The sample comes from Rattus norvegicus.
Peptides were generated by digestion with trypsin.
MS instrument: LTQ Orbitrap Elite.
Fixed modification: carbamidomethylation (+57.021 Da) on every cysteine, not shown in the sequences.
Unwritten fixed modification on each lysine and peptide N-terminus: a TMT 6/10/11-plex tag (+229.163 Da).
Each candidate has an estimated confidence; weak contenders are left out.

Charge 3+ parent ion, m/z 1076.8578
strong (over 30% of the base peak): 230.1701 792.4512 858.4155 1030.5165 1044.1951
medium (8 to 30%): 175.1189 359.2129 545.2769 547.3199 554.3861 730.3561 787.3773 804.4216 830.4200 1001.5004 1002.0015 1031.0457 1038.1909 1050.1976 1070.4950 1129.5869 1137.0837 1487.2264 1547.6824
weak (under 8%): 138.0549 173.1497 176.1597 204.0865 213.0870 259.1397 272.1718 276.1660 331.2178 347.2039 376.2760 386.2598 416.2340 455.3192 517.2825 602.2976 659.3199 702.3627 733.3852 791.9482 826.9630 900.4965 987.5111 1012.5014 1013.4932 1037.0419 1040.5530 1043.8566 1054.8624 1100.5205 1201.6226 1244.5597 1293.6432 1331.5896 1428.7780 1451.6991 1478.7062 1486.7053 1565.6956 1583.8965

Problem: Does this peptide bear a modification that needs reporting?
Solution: Yes, the peptide is modified: phosphorylation on S15.

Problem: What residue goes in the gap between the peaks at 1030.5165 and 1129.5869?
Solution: Observed difference: 99.0704. Matching residue: valine (V). Residue mass: 99.0684.

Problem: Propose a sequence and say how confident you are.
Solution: EGEGGAGAPDSSSFS(ph)PKVPEAGESLATR - secure, 99%

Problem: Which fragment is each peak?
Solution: 175.1189 -> y1+; 276.1660 -> y2+; 347.2039 -> y3+; 547.3199 -> y5+; 733.3852 -> y7+; 804.4216 -> y8+; 1030.5165 -> y10+; 1129.5869 -> y11+; 1583.8965 -> y13+; 792.4512 -> y13++; 359.2129 -> b1+; 416.2340 -> b2+; 545.2769 -> b3+; 602.2976 -> b4+; 659.3199 -> b5+; 730.3561 -> b6+; 787.3773 -> b7+; 858.4155 -> b8+; 1070.4950 -> b10+; 1244.5597 -> b12+; 1331.5896 -> b13+; 259.1397 -> y2-NH3+; 1012.5014 -> y10-H2O+; 1013.4932 -> y10-NH3+; 826.9630 -> y14-H3PO4++; 900.4965 -> y15-H3PO4++; 1031.0457 -> y18-H3PO4++; 1137.0837 -> y20-H3PO4++; 1293.6432 -> y25-H3PO4++; 1547.6824 -> b15-H3PO4+; 1001.5004 -> b17-H3PO4++; 331.2178 -> a1+; 517.2825 -> a3+; 702.3627 -> a6+; 830.4200 -> a8+; 1044.1951 -> p-H3PO4+++; 213.0870 -> int PD; 455.3192 -> int PK; 554.3861 -> int PKV; 230.1701 -> tag ion; 1002.0015 -> b17-H3PO4++ M+1